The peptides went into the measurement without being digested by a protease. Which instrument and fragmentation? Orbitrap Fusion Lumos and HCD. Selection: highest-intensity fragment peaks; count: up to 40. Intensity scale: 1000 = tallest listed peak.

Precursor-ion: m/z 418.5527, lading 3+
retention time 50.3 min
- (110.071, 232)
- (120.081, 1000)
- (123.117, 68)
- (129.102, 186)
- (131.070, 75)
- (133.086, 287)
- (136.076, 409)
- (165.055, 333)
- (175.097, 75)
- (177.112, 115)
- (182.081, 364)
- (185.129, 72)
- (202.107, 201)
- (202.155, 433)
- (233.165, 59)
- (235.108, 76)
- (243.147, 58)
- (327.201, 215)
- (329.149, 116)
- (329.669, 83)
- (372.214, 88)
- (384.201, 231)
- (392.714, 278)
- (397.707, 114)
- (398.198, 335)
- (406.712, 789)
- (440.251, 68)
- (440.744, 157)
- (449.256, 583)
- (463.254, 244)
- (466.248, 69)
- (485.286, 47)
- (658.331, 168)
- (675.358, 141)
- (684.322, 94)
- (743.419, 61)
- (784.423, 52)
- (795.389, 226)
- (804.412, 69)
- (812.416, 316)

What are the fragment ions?
110.07 imm. H
120.08 b2-H2O²⁺
136.08 imm. Y
182.08 y1
329.15 y2
329.67 b5-NH3²⁺
397.71 b6-H2O²⁺
398.20 b6-NH3²⁺
406.71 b6²⁺
463.25 b7²⁺
658.33 b5-NH3
675.36 b5
784.42 a6
795.39 b6-NH3
812.42 b6

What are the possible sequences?
KQRFDHIFY
Posterior probability: 0.99
Not ruled out: none close

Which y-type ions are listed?
y1 and y2.

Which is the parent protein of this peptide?
Aldehyde dehydrogenase family 3 member A2 (ALDH3A2, P51648), residues 175 to 183.

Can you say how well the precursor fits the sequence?
Since the calculated m/z is 418.5524, the error works out to +0.8 ppm.

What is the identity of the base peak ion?
For m/z 120.081, the assignment is b2-H2O²⁺: the first 2 residues (KQ), charge 2+ after loss of water.